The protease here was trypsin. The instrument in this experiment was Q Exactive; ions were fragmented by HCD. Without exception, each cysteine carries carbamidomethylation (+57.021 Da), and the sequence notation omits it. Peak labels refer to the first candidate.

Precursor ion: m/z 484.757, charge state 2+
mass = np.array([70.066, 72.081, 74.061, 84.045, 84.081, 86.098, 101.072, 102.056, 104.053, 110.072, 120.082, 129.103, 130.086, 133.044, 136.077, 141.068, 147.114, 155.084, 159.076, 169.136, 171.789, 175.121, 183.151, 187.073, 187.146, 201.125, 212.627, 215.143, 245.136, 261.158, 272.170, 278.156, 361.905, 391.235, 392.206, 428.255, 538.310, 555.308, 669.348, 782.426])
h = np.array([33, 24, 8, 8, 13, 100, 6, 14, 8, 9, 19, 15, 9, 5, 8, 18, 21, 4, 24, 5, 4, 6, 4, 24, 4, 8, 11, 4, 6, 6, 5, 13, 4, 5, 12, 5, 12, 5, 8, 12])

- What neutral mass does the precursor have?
  967.499 Da, from (m/z − 1.00728) × 2.

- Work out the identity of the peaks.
    147.114 y1
  278.156 y2
  391.235 y3
  538.310 y4
  669.348 y5
  782.426 y6
  187.073 b2
  129.103 y1-18
  130.086 y1-17
  159.076 a2
  392.206 int LMF
  84.045 immonium E-18
  84.081 immonium K-17
  86.098 immonium L/I
  102.056 immonium E
  104.053 immonium M
  120.082 immonium F

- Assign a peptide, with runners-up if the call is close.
  GELMFLMK, 99%

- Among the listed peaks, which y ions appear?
  y1, y2, y3, y4, y5 and y6.